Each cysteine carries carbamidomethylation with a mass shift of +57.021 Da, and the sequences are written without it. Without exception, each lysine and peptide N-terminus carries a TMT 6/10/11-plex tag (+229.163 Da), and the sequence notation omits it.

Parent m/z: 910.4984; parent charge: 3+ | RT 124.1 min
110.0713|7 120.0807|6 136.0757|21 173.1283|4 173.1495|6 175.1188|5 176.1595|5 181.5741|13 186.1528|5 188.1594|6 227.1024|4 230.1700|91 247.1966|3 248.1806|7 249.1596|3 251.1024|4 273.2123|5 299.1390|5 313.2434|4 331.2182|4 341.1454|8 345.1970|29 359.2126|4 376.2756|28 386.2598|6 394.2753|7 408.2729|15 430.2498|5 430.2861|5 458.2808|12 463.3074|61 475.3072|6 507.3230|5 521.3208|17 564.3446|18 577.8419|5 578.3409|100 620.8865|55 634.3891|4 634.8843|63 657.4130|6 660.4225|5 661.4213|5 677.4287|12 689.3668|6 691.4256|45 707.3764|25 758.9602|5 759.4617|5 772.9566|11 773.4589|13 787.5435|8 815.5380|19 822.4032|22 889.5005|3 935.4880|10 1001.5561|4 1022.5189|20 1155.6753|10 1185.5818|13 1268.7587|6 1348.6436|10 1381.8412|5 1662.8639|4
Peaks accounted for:
* 376.2756 = y(1) +K
* 463.3074 = y(2) +S
* 707.3764 = y(4) +ED
* 822.4032 = y(5) +D
* 935.4880 = y(6) +L
* 1022.5189 = y(7) +S
* 1185.5818 = y(8) +Y
* 1348.6436 = y(9) +Y
* 345.1970 = b(1) +D
* 458.2808 = b(2) +L
* 815.5380 = b(3) +K
* 408.2729 = b(3)²⁺
* 521.3208 = b(5)²⁺ +PE
* 1155.6753 = b(6) +N
* 1268.7587 = b(7) +L
* 634.8843 = b(7)²⁺
* 1381.8412 = b(8) +L
* 691.4256 = b(8)²⁺
* 772.9566 = b(9)²⁺ +Y
* 689.3668 = y(4)-H2O
* 430.2861 = a(2)
* 787.5435 = a(3)
* 227.1024 = internal PE
* 251.1024 = internal YS
* 341.1454 = internal PEN
* 136.0757 = Imm-Y
* 230.1700 = whole tag
* 773.4589 = b(9)²⁺ 13C
Peptide call: DLKPENLLYYSLDEDSK
Assignment confidence: 0.99
Close rivals: none
Chemical formula: C115[13C]12H200N23[15N]3O39
Precursor error: -1.7 ppm
Intensity explained: 62%
Backbone bonds with an ion: 14 of 16
From protein: Calcium/calmodulin-dependent protein kinase type 1 (Camk1, Q91YS8)
Location: 141-157
Species: Mus musculus
Stretches of unproven order: P4-E5, E14-D15

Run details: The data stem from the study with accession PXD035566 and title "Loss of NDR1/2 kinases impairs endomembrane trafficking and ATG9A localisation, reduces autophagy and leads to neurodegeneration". Origin (species): Mus musculus. The sample: strain: C57BL/6J background; material: hippocampus; time: postnatal day 20; extract: total proteome (phospho-enrichment flow-through), high-pH reversed-phase fraction; tmt mix: 5 control and 5 Ndr1/2 double knockout hippocampi; fraction: high-pH fraction 4. Protein digestion was performed with trypsin. The fragmentation method was HCD, and the measurements were made on Orbitrap Eclipse.